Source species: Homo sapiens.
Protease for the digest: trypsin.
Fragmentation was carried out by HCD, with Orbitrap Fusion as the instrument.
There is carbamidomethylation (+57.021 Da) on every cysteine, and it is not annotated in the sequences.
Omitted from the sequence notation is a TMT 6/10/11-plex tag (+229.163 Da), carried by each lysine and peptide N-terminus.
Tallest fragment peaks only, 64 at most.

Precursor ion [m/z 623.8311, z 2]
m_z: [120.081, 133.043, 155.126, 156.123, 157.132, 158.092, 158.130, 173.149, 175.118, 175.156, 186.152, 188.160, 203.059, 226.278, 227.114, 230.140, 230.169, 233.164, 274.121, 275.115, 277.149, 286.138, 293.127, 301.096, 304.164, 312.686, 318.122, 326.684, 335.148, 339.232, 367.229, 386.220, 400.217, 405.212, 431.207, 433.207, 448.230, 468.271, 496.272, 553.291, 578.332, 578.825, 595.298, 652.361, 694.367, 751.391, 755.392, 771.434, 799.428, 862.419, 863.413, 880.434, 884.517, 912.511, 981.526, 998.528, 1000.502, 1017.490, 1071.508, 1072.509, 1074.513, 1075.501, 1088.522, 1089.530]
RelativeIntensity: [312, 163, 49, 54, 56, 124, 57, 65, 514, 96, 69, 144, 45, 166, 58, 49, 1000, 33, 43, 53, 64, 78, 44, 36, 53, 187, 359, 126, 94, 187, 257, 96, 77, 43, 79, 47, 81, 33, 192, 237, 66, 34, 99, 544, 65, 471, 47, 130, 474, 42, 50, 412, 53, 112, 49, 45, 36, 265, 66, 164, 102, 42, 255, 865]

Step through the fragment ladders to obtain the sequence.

At charge 2+, a precursor m/z of 623.8311 gives a neutral mass of 1245.648 Da.

With water plus a proton (19.018) as the starting point, the y ladder from the C-terminus reads:
y1 175.118: +156.100 = R
y2 335.148: +160.030 = C(+57.02)
y3 448.230: +113.082 = L/I
y4 595.298: +147.068 = F
y5 694.367: +99.069 = V
y6 751.391: +57.024 = G
y7 880.434: +129.043 = E
Mass difference, last y ion to MH+: 366.22 = H with the terminal +229.16

b ladder, read from the N-terminal end, beginning with a proton (1.007):
b1 367.229: +366.222 = H with the terminal +229.16
b2 496.272: +129.043 = E
b3 553.291: +57.019 = G
b4 652.361: +99.070 = V
b5 799.428: +147.067 = F
b6 912.511: +113.083 = L/I
From: last b ion; to: whole peptide (MH+ - H2O); difference: 316.13 = a gap that fits C(+57.02) + R (order open)

The matched peptide is HEGVFICR, calculated mass 1245.649 Da. The masses do not tell L from I, so that choice is not read from the ladders.

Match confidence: 99%
What each peak is: y1 175.118, y2 335.148, y3 448.230, y4 595.298, y5 694.367, y6 751.391, y7 880.434, b1 367.229, b2 496.272, b3 553.291, b4 652.361, b4^2 326.684, b5 799.428, b5^2 400.217, b6 912.511, y1-NH3 158.092, y2-NH3 318.122, y3-NH3 431.207, y7-H2O 862.419, y7-NH3 863.413, a1 339.232, a2 468.271, a5 771.434, a6 884.517, int. IC 274.121, int. EGV 286.138, int. GVF 304.164, int. EGVF 433.207, imm(F) 120.081, imm(C(cam)) 133.043, intact tag 230.169